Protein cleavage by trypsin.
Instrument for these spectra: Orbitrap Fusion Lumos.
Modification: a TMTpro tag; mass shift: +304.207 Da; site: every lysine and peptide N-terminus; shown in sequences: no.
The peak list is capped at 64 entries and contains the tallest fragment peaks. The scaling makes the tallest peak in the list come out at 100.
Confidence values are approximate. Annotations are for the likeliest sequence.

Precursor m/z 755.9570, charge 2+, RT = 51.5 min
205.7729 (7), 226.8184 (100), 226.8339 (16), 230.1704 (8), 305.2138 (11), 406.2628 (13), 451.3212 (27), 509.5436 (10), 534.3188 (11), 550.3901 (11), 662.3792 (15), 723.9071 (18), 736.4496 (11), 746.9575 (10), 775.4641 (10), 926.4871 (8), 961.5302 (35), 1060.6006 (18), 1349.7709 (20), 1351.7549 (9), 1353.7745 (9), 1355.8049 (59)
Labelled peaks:
- y(1), 451.32
- y(2), 550.39
- y(4), 736.45
- b(1), 406.26
- b(2), 534.32
- b(3), 662.38
- b(4), 775.46
- b(6), 961.53
- b(7), 1060.60
- prec-H2O^2, 746.96
- whole tag, 305.21
Top hit: TQQLADVK 99%
Modifications: only the fixed ones; Elemental formula: C54[13C]14H117N13[15N]4O20; Calculated monoisotopic mass: 1509.9012 Da; Precursor error: -1.2 ppm; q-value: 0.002; Measured neutral mass: 1509.899 Da; Order not shown by the fragments: A5-D6